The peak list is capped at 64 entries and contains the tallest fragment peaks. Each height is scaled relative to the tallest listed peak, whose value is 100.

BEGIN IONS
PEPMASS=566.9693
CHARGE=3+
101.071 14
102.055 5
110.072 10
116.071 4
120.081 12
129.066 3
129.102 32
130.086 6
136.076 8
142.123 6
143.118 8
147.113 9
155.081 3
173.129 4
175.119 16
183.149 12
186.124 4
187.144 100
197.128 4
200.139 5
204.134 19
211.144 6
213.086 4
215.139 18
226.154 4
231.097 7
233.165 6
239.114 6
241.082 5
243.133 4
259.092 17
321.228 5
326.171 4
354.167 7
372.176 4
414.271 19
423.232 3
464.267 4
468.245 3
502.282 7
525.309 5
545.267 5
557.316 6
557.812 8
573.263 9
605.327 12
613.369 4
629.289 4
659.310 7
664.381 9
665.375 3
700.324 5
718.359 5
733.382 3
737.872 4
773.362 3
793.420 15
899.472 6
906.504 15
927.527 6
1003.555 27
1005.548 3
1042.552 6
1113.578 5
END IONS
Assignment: TIEELADGAEKQPIGK
Probability: 90%
Could also be: n/a
Mods: none
Calculated monoisotopic mass: 1697.8836 Da
Mass error: +1.5 ppm
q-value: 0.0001
Protein: Eukaryotic translation initiation factor 2A (NCU06099, Q7S5I8)
Protein positions: 111-126
Measured neutral mass: 1697.886 Da
Stretches of unproven order: T1-I2, E3-A6, G8-Q12, P13-I14
Interpreted peaks:
a2	187.144
y1-H2O	129.102
y4	414.271
y2	204.134
b2	215.139
immonium Q	101.071
y12-NH3++	605.327
y1	147.113
int IEE-H2O	354.167
y10	1042.552
y1-NH3	130.086
y9	927.527
immonium E	102.055
y2-H2O	186.124
int IEE	372.176
b3-H2O	326.171
y9++	464.267
b2-H2O	197.128

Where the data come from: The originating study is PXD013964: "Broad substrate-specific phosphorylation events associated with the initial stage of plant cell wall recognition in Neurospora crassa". Source organism: Neurospora crassa. Proteins were digested with trypsin. Data acquired on Q Exactive.